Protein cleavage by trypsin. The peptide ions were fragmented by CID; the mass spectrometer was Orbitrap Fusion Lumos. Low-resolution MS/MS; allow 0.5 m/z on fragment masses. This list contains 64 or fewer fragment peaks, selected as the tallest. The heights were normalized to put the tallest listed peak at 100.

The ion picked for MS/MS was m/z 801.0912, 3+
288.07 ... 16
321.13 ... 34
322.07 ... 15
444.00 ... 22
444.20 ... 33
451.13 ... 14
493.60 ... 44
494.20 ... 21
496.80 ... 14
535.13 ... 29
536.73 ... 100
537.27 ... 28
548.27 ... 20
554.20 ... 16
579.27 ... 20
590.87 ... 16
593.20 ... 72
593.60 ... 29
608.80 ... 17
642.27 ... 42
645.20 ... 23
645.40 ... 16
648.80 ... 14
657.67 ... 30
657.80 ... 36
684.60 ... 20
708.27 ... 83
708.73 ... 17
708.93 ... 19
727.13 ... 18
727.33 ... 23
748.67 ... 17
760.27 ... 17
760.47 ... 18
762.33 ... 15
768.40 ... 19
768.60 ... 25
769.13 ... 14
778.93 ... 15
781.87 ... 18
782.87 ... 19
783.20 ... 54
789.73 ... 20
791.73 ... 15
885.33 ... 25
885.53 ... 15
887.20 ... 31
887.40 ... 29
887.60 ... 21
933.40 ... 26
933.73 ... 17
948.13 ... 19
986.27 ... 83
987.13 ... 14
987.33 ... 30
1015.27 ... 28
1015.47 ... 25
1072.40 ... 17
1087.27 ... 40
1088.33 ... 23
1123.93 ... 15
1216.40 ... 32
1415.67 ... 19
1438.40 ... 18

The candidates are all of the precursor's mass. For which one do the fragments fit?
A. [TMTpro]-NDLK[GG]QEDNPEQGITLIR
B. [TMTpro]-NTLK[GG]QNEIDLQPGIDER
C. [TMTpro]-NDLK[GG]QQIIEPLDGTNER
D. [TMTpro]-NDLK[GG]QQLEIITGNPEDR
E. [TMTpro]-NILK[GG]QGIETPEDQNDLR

Candidate E, [TMTpro]-NILK[GG]QGIETPEDQNDLR. Match counts for b and y ions: 1 for A, 1 for B, 1 for C, 1 for D and 17 for E.

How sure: 0.85
Peak assignments: 288.07 = y(2); 444.20 = b(4)++; 493.60 = y(8)++; 535.13 = y(9)-H2O++; 536.73 = b(6)++; 593.20 = b(7)++; 608.80 = y(10)++; 645.20 = y(5); 648.80 = b(8)-H2O++; 657.80 = b(8)++; 708.27 = b(9)++; 760.27 = y(6); 887.40 = b(4); 986.27 = y(8); 987.13 = y(8) iso1; 1015.47 = b(5); 1072.40 = b(6); 1087.27 = y(9); 1088.33 = y(9) iso1; 1216.40 = y(10); 1415.67 = b(9)